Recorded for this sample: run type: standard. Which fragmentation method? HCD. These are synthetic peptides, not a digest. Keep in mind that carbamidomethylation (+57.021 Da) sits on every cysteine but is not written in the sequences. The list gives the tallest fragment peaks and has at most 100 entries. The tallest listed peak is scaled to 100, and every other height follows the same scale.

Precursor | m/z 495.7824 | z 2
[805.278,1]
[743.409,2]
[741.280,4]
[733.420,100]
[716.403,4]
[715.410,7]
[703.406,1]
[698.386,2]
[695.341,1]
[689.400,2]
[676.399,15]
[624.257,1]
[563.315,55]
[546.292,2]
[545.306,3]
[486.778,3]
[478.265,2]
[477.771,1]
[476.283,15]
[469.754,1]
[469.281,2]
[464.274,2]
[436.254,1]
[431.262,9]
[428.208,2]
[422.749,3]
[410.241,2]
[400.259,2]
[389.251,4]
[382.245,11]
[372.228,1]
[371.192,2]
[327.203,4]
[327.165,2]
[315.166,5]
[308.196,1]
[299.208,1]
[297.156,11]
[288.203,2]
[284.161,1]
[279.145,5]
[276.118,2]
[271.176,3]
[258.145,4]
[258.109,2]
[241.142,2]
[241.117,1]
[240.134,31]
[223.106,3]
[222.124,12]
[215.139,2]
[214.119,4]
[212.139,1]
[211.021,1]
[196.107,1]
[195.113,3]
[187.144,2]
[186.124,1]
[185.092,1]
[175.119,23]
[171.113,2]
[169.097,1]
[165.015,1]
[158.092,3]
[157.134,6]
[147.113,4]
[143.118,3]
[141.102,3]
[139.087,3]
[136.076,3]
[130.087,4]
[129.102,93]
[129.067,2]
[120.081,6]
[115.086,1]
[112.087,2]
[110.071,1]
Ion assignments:
175.119  y(1)
288.203  y(2)
389.251  y(3)
476.283  y(4)
563.315  y(5)
676.399  y(6)
733.420  y(7)
431.262  y(8)++
258.145  b(2)
315.166  b(3)
158.092  y(1)-NH3
271.176  y(2)-NH3
372.228  y(3)-NH3
545.306  y(5)-H2O
546.292  y(5)-NH3
715.410  y(7)-H2O
422.749  y(8)-NH3++
240.134  b(2)-H2O
241.117  b(2)-NH3
297.156  b(3)-H2O
410.241  b(4)-H2O
486.778  parent-H2O++
143.118  int. GL-CO
171.113  int. GL
186.124  int. KG
187.144  int. TI-CO
215.139  int. TI
258.109  int. SST-H2O
276.118  int. SST
299.208  int. KGL
112.087  Imm-R-NH3
Best hit: EKGLSSTIR - confident
Theoretical neutral mass: 989.5506 Da; Cleavages seen: 8 of 8; Order not shown by the fragments: none